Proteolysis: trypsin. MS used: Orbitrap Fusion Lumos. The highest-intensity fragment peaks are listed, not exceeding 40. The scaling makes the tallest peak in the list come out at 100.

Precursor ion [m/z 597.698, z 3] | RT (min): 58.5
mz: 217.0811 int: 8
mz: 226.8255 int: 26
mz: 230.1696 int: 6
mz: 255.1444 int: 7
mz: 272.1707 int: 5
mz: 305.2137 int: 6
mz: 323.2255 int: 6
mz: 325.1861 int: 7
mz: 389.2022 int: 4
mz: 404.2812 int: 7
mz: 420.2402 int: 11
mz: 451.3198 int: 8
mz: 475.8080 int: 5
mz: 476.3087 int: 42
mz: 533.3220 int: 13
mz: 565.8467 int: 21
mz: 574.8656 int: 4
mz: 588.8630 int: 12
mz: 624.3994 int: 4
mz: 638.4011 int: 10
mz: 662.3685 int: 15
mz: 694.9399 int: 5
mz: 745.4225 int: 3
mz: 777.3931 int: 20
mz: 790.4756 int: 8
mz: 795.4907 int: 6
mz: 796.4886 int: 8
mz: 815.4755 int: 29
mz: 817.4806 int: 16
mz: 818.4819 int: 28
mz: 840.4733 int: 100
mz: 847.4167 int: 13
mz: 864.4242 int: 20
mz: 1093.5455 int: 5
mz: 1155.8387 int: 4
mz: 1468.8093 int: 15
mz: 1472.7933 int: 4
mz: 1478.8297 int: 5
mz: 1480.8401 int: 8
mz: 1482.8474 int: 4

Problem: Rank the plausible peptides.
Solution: (+304.21)-VK(+304.21)DPQVIMPR (99%)

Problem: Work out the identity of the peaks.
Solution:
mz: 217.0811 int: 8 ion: ?
mz: 226.8255 int: 26 ion: ?
mz: 230.1696 int: 6 ion: ?
mz: 255.1444 int: 7 ion: y2-NH3
mz: 272.1707 int: 5 ion: y2
mz: 305.2137 int: 6 ion: tag ion
mz: 323.2255 int: 6 ion: ?
mz: 325.1861 int: 7 ion: internal PQV
mz: 389.2022 int: 4 ion: ?
mz: 404.2812 int: 7 ion: b1
mz: 420.2402 int: 11 ion: ?
mz: 451.3198 int: 8 ion: ?
mz: 475.8080 int: 5 ion: ?
mz: 476.3087 int: 42 ion: b3++
mz: 533.3220 int: 13 ion: ?
mz: 565.8467 int: 21 ion: ?
mz: 574.8656 int: 4 ion: ?
mz: 588.8630 int: 12 ion: b5++
mz: 624.3994 int: 4 ion: ?
mz: 638.4011 int: 10 ion: b6++
mz: 662.3685 int: 15 ion: ?
mz: 694.9399 int: 5 ion: b7++
mz: 745.4225 int: 3 ion: ?
mz: 777.3931 int: 20 ion: ?
mz: 790.4756 int: 8 ion: ?
mz: 795.4907 int: 6 ion: ?
mz: 796.4886 int: 8 ion: ?
mz: 815.4755 int: 29 ion: ?
mz: 817.4806 int: 16 ion: ?
mz: 818.4819 int: 28 ion: ?
mz: 840.4733 int: 100 ion: y7
mz: 847.4167 int: 13 ion: ?
mz: 864.4242 int: 20 ion: ?
mz: 1093.5455 int: 5 ion: ?
mz: 1155.8387 int: 4 ion: ?
mz: 1468.8093 int: 15 ion: ?
mz: 1472.7933 int: 4 ion: ?
mz: 1478.8297 int: 5 ion: ?
mz: 1480.8401 int: 8 ion: ?
mz: 1482.8474 int: 4 ion: ?

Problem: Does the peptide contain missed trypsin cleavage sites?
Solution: Missed cleavages: 1; C-terminal to K2.

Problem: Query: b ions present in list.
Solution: b1, b3, b5, b6 and b7.

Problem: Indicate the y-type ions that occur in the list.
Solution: y2 and y7.

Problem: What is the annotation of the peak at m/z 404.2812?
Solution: For m/z 404.2812, the assignment is b1: the first residue (V), charge 1+.